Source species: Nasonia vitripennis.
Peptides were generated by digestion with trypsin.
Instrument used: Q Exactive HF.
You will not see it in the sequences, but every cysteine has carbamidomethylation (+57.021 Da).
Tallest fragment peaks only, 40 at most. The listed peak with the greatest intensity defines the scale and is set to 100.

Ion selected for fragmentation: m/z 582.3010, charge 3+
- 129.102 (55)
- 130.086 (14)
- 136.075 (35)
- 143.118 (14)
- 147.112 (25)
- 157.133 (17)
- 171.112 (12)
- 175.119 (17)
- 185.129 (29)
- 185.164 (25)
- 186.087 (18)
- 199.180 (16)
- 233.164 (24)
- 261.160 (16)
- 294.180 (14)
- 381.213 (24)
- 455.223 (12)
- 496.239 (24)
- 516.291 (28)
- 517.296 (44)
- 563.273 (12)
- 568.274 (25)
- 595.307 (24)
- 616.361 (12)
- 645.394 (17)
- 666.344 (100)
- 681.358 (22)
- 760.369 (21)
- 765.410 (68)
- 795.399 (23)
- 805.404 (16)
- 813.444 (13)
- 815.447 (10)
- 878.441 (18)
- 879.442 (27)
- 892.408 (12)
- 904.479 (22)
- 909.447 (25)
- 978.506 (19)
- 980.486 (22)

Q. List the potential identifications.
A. KEYFINNAVAVDSFK
Confidence: confident

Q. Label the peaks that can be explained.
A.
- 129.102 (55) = y1-H2O
- 130.086 (14) = y1-NH3
- 136.075 (35) = Imm-Y
- 143.118 (14) = int. AV-CO
- 147.112 (25) = y1
- 157.133 (17) = n/a
- 171.112 (12) = int. AV
- 175.119 (17) = n/a
- 185.129 (29) = n/a
- 185.164 (25) = n/a
- 186.087 (18) = int. NA
- 199.180 (16) = n/a
- 233.164 (24) = int. FI-CO
- 261.160 (16) = int. FI
- 294.180 (14) = y2
- 381.213 (24) = y3
- 455.223 (12) = b7++
- 496.239 (24) = y4
- 516.291 (28) = n/a
- 517.296 (44) = n/a
- 563.273 (12) = n/a
- 568.274 (25) = b4
- 595.307 (24) = y5
- 616.361 (12) = n/a
- 645.394 (17) = n/a
- 666.344 (100) = y6
- 681.358 (22) = b5
- 760.369 (21) = n/a
- 765.410 (68) = y7
- 795.399 (23) = b6
- 805.404 (16) = n/a
- 813.444 (13) = n/a
- 815.447 (10) = n/a
- 878.441 (18) = n/a
- 879.442 (27) = n/a
- 892.408 (12) = b7-NH3
- 904.479 (22) = n/a
- 909.447 (25) = b7
- 978.506 (19) = n/a
- 980.486 (22) = b8

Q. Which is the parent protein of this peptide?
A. Uncharacterized protein (100118531, A0A7M6UVR8), residues 478 to 492 (not unique: other genes encoding it, 1).

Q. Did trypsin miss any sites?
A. Yes, 1: after K1.

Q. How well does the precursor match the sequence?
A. Calculation gives m/z 582.3017, hence an error of -1.2 ppm.